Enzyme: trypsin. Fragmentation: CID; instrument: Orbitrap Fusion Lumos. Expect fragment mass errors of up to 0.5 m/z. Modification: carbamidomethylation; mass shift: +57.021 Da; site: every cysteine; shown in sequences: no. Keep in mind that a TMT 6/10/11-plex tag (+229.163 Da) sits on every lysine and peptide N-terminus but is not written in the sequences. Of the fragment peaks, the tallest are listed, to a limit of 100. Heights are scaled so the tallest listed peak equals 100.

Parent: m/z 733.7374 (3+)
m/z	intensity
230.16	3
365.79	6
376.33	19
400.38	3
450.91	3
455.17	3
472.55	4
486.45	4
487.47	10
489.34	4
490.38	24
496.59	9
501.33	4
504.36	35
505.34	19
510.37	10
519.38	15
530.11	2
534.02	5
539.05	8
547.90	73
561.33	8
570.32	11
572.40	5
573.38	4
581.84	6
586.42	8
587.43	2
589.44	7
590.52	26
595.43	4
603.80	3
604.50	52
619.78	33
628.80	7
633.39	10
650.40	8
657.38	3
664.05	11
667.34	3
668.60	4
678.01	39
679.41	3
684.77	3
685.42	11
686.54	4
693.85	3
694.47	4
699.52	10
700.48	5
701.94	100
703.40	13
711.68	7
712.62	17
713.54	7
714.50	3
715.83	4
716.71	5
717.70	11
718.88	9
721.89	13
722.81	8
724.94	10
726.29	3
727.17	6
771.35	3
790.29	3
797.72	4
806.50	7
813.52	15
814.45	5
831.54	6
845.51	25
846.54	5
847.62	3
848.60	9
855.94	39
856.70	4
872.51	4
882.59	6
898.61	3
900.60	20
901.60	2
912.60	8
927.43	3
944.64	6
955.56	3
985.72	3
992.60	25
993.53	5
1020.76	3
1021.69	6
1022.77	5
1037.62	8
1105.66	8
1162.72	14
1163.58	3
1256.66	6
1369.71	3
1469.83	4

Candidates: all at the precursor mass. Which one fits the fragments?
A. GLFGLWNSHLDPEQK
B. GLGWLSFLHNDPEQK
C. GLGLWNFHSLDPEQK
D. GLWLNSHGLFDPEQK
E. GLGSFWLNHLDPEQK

D, peptide GLWLNSHGLFDPEQK. b and y ions with a match: 14 for A, 12 for B, 13 for C, 25 for D and 12 for E.

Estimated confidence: very strong, 99%
Annotated peaks:
  365.79 y4++
  376.33 y1
  400.38 b2
  504.36 y2
  510.37 b7-H2O++
  519.38 b7++
  539.05 b8-H2O++ or y12+++
  547.90 b8++
  581.84 y8++
  586.42 b3
  587.43 b3 isotope
  604.50 b9++
  633.39 y3
  650.40 y9++
  678.01 b10++
  693.85 y10++
  699.52 b4
  700.48 b4 isotope
  813.52 b5
  814.45 b5 isotope
  845.51 y5
  846.54 y5 isotope
  848.60 b13++
  882.59 b6-H2O
  900.60 b6
  901.60 b6 isotope
  912.60 b14++
  992.60 y6
  993.53 y6 isotope
  1037.62 b7
  1105.66 y7
  1162.72 y8
  1163.58 y8 isotope
  1369.71 y10-NH3
  1469.83 b11